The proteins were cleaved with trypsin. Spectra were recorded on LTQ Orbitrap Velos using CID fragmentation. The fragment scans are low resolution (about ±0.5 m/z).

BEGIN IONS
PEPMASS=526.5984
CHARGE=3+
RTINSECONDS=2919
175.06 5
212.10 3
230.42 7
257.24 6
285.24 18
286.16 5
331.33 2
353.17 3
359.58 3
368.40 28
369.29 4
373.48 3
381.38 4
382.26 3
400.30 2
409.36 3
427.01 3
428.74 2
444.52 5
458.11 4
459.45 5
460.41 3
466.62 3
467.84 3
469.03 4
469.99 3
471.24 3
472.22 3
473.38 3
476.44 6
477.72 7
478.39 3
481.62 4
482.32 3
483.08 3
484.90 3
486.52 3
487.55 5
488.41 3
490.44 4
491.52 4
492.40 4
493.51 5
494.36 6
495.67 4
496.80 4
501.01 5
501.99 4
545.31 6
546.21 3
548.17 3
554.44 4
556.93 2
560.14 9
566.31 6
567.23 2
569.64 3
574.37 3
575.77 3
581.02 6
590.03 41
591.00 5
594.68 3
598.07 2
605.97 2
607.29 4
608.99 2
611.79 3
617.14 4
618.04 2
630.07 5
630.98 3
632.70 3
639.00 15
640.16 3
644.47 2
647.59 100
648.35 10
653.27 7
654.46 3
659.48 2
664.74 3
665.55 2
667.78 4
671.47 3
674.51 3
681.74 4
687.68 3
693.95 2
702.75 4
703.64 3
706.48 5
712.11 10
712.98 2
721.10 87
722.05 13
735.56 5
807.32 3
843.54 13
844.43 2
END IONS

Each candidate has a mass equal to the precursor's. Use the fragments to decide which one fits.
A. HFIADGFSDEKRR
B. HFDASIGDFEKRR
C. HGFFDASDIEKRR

Result: B, HFDASIGDFEKRR.

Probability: 99%
Peaks accounted for:
ion	m/z
b2+	285.24
y2+	331.33
y5++	368.40
b3+	400.30
y3+	459.45
b4+	471.24
b10++	560.14
y10++	590.03
y11++	647.59
b6+	671.47
y12-H2O++	712.11
y12++	721.10
y5+	735.56
b8+	843.54
b8+ 13C	844.43